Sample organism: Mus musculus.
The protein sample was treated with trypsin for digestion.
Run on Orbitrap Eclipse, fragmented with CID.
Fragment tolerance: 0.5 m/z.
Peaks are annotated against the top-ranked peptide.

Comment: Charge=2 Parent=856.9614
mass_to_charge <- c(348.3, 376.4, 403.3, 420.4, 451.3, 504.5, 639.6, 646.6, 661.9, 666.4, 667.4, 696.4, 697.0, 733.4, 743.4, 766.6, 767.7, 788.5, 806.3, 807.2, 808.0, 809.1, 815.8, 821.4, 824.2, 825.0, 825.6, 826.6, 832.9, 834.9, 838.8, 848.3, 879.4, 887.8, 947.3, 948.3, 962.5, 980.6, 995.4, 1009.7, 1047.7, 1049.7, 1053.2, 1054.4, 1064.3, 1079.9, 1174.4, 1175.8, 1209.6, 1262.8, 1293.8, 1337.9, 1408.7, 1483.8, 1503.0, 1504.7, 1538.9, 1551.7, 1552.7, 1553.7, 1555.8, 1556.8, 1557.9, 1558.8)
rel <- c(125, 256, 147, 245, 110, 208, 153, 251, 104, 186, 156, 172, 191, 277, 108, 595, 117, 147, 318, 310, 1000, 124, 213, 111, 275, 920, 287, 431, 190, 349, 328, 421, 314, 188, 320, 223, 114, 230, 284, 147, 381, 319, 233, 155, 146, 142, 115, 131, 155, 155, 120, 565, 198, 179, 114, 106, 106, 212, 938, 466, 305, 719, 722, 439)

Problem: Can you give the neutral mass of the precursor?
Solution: First m/z − 1.00728, then × 2: 1711.908 Da.

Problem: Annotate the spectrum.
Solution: 420.4 = y4+ | 646.6 = y6+ | 733.4 = y7+ | 947.3 = y9+ | 1209.6 = y11+ | 1337.9 = y12+ | 376.4 = b1+ | 504.5 = b2+ | 766.6 = b4+ | 879.4 = b5+ | 980.6 = b6+ | 1293.8 = b9+ | 1538.9 = b12+ | 403.3 = y4-NH3+ | 962.5 = b6-H2O+ | 1049.7 = b7-H2O+ | 348.3 = a1+ | 639.6 = a3+ | 848.3 = precursor-H2O++ | 767.7 = b4+ M+1 | 948.3 = y9+ M+1

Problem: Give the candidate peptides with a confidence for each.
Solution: [TMTpro]-AQYVLTSPEASSR
Confidence in the match: almost certain, 99%
Also possible: -

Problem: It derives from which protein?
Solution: Phosphatidylinositol-glycan-specific phospholipase D (Gpld1, O70362), residues 784 to 796.

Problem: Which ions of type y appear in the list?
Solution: y4, y6, y7, y9, y11 and y12.

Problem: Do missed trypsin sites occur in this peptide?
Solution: No, none.